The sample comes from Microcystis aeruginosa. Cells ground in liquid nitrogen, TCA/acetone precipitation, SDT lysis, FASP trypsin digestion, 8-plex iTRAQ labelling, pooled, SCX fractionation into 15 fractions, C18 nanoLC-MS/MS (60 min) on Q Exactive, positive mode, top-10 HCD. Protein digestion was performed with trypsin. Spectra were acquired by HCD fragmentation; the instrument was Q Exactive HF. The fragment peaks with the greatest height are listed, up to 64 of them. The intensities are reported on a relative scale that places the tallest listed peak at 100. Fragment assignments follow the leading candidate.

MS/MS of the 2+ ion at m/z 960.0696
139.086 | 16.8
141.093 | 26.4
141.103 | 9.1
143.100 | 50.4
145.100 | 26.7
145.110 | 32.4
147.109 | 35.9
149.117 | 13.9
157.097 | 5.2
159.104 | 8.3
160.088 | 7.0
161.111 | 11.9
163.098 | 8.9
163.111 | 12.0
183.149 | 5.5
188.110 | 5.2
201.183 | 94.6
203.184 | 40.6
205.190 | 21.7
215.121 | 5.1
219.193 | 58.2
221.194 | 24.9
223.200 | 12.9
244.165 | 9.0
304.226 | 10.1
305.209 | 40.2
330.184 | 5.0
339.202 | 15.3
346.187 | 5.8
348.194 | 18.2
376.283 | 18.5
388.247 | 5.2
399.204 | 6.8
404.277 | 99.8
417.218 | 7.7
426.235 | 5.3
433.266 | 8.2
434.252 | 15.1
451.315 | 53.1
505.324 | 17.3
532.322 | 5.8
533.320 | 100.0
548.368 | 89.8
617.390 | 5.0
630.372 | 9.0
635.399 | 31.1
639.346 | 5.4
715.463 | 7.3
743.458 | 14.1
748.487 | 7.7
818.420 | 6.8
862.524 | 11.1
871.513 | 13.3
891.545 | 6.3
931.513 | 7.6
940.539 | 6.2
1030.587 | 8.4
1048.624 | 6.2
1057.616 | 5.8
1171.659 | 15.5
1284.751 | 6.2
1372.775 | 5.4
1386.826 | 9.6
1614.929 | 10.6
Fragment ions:
ion	m/z
y1 +K(+304.21)	451.315
y2 +P	548.368
y3 +S	635.399
y4 +I	748.487
y5 +N	862.524
y7 +SV	1048.624
y10 +PIQ	1386.826
b1 +(+304.21)-V	404.277
b2 +E	533.320
b3 +P	630.372
b4 +I	743.458
b5 +Q	871.513
b7 +SV	1057.616
b8 +N	1171.659
b9 +I	1284.751
y3-H2O	617.390
b6-H2O	940.539
a1	376.283
a2	505.324
a4	715.463
int. PIQ	339.202
int. PIQS	426.235
int. PIQSVN	639.346
whole tag	305.209
Putative peptide: (+304.21)-VEPIQSVNISPK(+304.21) (confidence 99%)
Elemental formula: C72[13C]14H147N21[15N]2O25 | Monoisotopic mass: 1918.1349 Da | Error: -5.3 ppm | Intensity explained: 47% | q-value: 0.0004 | Protein: ABC-transporter membrane fusion protein (MAE_31170, B0JL00) | Location: 66-77 | Taxon: Microcystis aeruginosa | Measured neutral mass: 1918.125 Da